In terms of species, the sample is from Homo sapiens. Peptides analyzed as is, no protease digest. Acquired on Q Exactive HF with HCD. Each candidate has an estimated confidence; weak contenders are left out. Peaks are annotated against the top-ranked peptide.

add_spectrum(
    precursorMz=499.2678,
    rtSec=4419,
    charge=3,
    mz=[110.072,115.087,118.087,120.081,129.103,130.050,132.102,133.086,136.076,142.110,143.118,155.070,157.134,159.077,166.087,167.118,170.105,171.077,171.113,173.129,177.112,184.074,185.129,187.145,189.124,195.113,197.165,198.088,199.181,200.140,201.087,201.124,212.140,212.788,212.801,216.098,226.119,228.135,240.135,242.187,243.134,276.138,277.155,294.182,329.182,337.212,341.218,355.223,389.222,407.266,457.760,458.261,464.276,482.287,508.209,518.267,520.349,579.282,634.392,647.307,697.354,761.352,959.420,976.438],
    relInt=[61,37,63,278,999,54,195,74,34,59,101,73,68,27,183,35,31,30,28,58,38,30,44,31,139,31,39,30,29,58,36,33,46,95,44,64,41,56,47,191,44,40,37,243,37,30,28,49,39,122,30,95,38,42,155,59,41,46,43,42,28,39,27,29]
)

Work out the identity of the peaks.
mz,ion
120.081,F immonium
166.087,y_1
195.113,b_3 2+
212.140,b_2-CH4SO
276.138,b_2
277.155,y_2-NH3
294.182,y_2
329.182,internal TNI
341.218,internal NIL
389.222,b_3
407.266,y_3
518.267,b_4
520.349,y_4
634.392,y_5
647.307,b_5
697.354,b_6-CH4SO
761.352,b_6
959.420,b_8-NH3
976.438,b_8

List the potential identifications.
* KM(+15.99)LEENTNILKF 0.99

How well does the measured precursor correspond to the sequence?
Using the theoretical m/z of 499.2657, one obtains an error of +4.2 ppm.

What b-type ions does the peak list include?
b2, b3, b4, b5, b6 and b8.

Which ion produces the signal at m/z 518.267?
Peak m/z 518.267 -> b_4: the first 4 residues (KMLE), charge 1+.

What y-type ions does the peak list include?
y1, y2, y3, y4 and y5.